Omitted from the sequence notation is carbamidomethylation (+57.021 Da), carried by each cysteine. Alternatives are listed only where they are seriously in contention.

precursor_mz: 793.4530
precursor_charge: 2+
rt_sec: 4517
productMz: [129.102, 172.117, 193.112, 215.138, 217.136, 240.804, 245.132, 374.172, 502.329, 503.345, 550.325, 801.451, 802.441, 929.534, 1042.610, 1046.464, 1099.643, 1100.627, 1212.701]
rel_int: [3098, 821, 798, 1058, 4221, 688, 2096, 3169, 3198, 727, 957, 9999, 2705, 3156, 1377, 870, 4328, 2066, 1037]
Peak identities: y4 at 502.329, y7 at 801.451, y8 at 929.534, y9 at 1042.610, y10 at 1099.643, y10²⁺ at 550.325, y11 at 1212.701, b2 at 245.132, b3 at 374.172, a2 at 217.136, internal LT at 215.138
ID: MLELGLKPSDILTR (confidence 0.99)
Elemental formula: C70H124N18O21S
Mass error: +0.3 ppm
Matched intensity: 75%
Bonds covered: 7 of 13
Source protein: Dihydroxy-acid dehydratase (ilvD, Q04I44)
Neutral mass: 1584.891 Da
Order not shown by the fragments: M1-L2, P8-D10, I11-R14

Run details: Species in the dataset: Streptococcus pneumoniae TIGR4 and Streptococcus pneumoniae D39. Experimental condition: strain: D39; genotype: wild type; material: cell lysate; extract: size-exclusion fractions 4-5, >10 kDa, SDS-PAGE band. Protein digestion was performed with trypsin. Instrument for these spectra: Q Exactive HF.